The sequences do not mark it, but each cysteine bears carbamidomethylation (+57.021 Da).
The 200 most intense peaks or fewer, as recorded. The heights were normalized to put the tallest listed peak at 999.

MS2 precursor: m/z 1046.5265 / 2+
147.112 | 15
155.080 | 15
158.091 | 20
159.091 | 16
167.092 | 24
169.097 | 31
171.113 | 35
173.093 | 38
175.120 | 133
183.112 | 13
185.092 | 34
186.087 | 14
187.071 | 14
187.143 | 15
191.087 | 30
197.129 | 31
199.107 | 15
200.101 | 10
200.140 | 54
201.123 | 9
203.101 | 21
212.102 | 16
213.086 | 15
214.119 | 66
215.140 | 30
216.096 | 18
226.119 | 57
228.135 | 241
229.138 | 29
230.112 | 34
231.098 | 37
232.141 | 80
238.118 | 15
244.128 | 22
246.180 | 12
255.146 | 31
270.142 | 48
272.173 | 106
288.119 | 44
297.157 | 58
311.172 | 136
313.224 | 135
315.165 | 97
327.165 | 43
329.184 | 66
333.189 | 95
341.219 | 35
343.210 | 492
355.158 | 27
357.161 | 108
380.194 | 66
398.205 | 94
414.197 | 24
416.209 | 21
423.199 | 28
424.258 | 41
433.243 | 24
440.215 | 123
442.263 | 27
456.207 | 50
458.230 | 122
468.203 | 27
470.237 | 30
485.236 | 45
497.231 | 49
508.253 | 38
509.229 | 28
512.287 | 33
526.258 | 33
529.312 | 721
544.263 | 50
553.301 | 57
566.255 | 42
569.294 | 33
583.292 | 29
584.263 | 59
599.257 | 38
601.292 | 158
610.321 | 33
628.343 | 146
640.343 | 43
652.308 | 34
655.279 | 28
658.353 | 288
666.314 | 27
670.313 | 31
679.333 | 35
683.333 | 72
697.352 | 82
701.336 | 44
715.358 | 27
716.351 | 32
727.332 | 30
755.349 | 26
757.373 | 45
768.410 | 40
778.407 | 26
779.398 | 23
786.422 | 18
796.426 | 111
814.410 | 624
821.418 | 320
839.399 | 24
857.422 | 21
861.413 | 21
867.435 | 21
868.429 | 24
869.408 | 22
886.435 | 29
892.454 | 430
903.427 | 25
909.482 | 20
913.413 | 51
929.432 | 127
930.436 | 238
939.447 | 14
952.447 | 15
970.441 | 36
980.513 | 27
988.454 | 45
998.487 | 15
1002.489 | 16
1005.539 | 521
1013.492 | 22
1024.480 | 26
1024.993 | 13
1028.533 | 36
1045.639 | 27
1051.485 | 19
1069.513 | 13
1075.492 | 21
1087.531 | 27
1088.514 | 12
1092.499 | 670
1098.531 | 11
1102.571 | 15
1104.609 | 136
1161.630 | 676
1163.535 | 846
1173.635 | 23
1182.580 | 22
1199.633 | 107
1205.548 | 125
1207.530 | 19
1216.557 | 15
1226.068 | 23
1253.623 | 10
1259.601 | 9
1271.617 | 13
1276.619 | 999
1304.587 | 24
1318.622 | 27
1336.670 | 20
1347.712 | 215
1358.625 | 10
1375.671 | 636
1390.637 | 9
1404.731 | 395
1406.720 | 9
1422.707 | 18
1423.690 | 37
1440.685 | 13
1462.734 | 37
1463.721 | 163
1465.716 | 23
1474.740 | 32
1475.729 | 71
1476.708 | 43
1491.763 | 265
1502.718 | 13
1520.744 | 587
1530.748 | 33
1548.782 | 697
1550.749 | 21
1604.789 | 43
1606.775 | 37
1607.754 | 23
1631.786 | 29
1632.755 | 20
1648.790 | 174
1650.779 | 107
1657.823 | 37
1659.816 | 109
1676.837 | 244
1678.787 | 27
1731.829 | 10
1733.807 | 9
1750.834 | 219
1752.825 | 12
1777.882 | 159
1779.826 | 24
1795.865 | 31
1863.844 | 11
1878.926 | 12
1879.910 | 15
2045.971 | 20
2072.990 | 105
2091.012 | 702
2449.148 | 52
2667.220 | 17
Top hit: AAATTQGSGWGVLAYEPVTGR (confidence 99%)
Modified residues: none | Formula: C92H142N26O30 | Calculated mass: 2091.0385 Da | Error: -0.0 ppm | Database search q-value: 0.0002 | From protein: Superoxide dismutase (sodF1, A0ABY3Z643) | Residues: 121-141 | Stretches of unproven order: P17-V18
Peak annotations:
- 158.091: y1-NH3
- 159.091: Imm-W
- 175.120: y1
- 214.119: b3
- 226.119: AAT-H2O internal
- 232.141: y2
- 244.128: AAT internal
- 297.157: b4-H2O
- 315.165: b4
- 333.189: y3
- 341.219: GVLA internal
- 398.205: b5-H2O
- 512.287: y5-NH3
- 526.258: b6-H2O
- 529.312: y5
- 584.263: b7-NH3
- 601.292: b7
- 640.343: y6-H2O
- 658.353: y6
- 670.313: b8-H2O
- 727.332: b9-H2O
- 821.418: y7
- 892.454: y8
- 913.413: b10-H2O
- 970.441: b11-H2O
- 988.454: b11
- 1002.489: y20-NH3++
- 1005.539: y9
- 1069.513: b12-H2O
- 1104.609: y10
- 1161.630: y11
- 1253.623: b14-H2O
- 1347.712: y12
- 1404.731: y13
- 1474.740: y14-NH3
- 1491.763: y14
- 1548.782: y15
- 1659.816: y16-NH3
- 1676.837: y16
- 1777.882: y17
- 1878.926: y18

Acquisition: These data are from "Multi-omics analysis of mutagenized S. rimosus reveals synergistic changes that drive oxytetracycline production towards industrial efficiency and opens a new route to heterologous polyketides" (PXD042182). The sample was prepared from Streptomyces rimosus subsp. rimosus. Sample details: material: cells. The proteins were cleaved with trypsin. What were the spectra measured on? Q Exactive HF. Fragments with a clear isotope pattern were recalculated as singly charged ions.